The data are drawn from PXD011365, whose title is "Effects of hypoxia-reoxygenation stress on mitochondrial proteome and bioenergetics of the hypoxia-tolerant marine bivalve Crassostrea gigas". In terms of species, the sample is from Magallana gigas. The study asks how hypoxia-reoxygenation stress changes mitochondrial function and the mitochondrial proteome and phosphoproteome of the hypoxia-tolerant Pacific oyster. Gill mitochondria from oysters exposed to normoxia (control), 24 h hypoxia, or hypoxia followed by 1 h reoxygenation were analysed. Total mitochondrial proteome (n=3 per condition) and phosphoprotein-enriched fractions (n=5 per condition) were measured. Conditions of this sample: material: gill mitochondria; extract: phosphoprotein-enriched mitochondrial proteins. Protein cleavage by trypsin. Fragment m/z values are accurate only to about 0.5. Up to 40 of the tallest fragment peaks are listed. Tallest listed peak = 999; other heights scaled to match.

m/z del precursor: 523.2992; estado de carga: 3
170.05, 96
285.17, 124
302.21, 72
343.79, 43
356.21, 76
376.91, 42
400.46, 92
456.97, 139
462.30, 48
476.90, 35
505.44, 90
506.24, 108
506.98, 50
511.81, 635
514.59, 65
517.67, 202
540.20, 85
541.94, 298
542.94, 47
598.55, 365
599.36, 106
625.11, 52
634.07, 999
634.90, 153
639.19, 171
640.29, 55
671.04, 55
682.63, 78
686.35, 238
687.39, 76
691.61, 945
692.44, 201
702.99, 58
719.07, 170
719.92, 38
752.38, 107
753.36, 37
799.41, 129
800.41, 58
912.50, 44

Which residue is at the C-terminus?
Lysine [K].

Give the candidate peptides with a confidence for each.
WDALAVLLSHTITK (very strong, 99%)

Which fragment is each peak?
302.21 = b2, 343.79 = y6++, 400.46 = y7++, 456.97 = y8++, 462.30 = y4, 506.24 = y9++, 517.67 = parent-H2O+++, 541.94 = y10++, 598.55 = y11++, 634.07 = y12++, 686.35 = y6, 687.39 = y6 M+1, 691.61 = y13++, 799.41 = y7, 800.41 = y7 M+1, 912.50 = y8

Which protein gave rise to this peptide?
Dystrophin (A0A8W8JFQ6), residues 755 to 768 (shared; other genes: 1).

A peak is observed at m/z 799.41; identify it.
m/z 799.41 is y7: the last 7 residues (LSHTITK), charge 1+.

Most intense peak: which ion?
m/z 634.07 corresponds to y12++, i.e. the last 12 residues (ALAVLLSHTITK), charge 2+.